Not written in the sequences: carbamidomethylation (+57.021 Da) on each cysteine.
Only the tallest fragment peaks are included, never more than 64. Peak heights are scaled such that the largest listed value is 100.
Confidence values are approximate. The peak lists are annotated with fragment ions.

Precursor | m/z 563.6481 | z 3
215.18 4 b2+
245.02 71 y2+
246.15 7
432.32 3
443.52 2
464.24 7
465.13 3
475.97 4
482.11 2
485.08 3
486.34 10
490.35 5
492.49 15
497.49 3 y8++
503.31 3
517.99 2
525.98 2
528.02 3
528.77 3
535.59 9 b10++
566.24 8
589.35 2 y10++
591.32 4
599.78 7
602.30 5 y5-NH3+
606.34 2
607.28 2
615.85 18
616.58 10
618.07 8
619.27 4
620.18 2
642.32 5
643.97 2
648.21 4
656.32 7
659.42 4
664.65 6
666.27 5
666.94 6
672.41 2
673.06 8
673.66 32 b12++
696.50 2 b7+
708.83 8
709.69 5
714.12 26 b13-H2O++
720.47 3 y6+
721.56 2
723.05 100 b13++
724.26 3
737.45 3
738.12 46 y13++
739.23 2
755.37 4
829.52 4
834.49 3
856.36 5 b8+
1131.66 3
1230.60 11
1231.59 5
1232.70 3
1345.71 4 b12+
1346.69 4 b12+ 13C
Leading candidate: LTPLSALCLTKFVPE
How sure: 99%
Monoisotopic mass: 1687.9219 Da | Precursor mass error: +0.3 ppm | Matched intensity: 56% | Bonds covered: 8 of 14 | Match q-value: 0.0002 | Neutral mass: 1687.922 Da

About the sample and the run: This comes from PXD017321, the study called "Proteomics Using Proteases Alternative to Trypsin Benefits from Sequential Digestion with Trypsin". The biological source of the sample is Schizosaccharomyces pombe OY26. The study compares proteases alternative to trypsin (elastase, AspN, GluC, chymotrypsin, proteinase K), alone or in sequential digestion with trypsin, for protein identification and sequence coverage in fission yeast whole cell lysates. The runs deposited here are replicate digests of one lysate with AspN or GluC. Experimental condition: strain: oy26; material: whole cell lysate; extract: in-gel digest with GluC. The peptides come from proteins digested with Glu-C. Fragmentation: CID; instrument: LTQ Orbitrap Elite. Fragment tolerance: 0.5 m/z.